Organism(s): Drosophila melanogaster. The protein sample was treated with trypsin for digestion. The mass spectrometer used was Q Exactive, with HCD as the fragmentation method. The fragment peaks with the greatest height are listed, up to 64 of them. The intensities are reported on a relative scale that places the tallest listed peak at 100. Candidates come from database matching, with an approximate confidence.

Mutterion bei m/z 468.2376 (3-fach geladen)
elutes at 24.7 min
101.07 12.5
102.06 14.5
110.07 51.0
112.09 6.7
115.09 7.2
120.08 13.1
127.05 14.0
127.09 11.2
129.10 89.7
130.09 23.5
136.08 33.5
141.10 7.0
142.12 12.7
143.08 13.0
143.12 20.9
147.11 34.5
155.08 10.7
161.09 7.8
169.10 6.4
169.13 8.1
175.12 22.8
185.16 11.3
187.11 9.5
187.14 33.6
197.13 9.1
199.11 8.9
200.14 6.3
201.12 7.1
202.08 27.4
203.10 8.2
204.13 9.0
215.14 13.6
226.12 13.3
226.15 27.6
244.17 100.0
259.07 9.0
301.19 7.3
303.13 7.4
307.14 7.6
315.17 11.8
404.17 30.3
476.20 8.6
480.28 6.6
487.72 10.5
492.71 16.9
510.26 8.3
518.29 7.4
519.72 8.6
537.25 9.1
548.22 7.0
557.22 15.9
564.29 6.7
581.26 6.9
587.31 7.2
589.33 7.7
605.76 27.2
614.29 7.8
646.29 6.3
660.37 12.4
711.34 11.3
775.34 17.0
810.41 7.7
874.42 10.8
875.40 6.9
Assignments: [(102.06, "immonium E"), (110.07, "immonium H"), (187.14, "a2"), (197.13, "b2-H2O"), (215.14, "b2"), (564.29, "b11^2+"), (581.26, "y5"), (711.34, "y7-CH4SO"), (775.34, "y7"), (810.41, "y8-CH4SO"), (874.42, "y8")]
Top candidate: ITSNLVGHM(+15.99)ASKE (good)
Calculated mass: 1401.6922 Da
Precursor mass error: -0.9 ppm
Bonds covered: 5 of 12
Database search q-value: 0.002
Protein match: Signal recognition particle 9 kDa protein (Srp9, Q9VSC1)
Position in protein: 65-77
Species: Drosophila melanogaster
Order taken from the database: I1-T2, S3-L5, G7-H8, M9-S11, K12-E13